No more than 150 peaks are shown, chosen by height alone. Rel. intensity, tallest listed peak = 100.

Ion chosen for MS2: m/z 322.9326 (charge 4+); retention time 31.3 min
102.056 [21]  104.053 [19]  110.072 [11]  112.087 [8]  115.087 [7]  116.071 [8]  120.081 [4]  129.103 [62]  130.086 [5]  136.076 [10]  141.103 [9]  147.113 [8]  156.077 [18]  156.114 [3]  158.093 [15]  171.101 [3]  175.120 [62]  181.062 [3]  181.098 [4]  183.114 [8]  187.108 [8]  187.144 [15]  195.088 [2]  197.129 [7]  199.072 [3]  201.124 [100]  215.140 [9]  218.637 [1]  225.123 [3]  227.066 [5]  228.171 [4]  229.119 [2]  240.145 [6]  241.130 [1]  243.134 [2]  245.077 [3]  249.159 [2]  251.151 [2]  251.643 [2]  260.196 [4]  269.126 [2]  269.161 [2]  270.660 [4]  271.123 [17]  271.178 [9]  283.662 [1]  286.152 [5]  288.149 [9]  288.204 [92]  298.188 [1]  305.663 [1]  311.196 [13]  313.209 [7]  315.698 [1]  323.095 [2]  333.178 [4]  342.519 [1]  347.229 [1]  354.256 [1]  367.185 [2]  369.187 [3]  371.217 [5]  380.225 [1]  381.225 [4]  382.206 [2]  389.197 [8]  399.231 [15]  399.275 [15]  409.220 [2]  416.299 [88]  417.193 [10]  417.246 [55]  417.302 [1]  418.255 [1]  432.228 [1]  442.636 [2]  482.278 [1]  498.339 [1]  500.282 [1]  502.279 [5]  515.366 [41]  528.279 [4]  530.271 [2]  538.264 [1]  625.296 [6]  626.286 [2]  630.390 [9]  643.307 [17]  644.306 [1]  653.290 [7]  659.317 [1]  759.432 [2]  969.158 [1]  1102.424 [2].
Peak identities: 175.120 y1 +R, 288.204 y2 +I, 416.299 y3 +K, 515.366 y4 +V, 630.390 y5 +D, 315.698 y5++, 759.432 y6 +E, 380.225 y6++, 288.149 b2 +MR, 417.193 b3 +E, 530.271 b4 +L, 659.317 b5 +E, 158.093 y1-NH3, 271.178 y2-NH3, 399.275 y3-NH3, 498.339 y4-NH3, 371.217 y6-H2O++, 271.123 b2-NH3, 389.197 a3, 502.279 a4, 215.140 internal EL-CO, 225.123 internal EL-H2O, 227.066 internal ED-H2O, 228.171 internal VK, 243.134 internal EL, 245.077 internal ED, 286.152 internal RE, 528.279 internal RELE, 102.056 immonium E, 104.053 immonium M, 112.087 immonium R-NH3, 417.302 y3 iso1
Match: MRELEDVKIR [high, 99%]
Elemental formula: C54H97N17O17S; Theoretical neutral mass: 1287.6969 Da; Precursor error: +3.4 ppm; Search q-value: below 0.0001; Source protein: Butyryl-CoA:acetate CoA-transferase (FUT82_13555, A0AAE6IVX4); Residues the ladder does not order: M1-R2

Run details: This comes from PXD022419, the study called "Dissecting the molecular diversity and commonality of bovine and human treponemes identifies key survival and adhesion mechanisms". Sample conditions: material: cell pellet. Peptides were generated by digestion with trypsin. These spectra were measured on Q Exactive.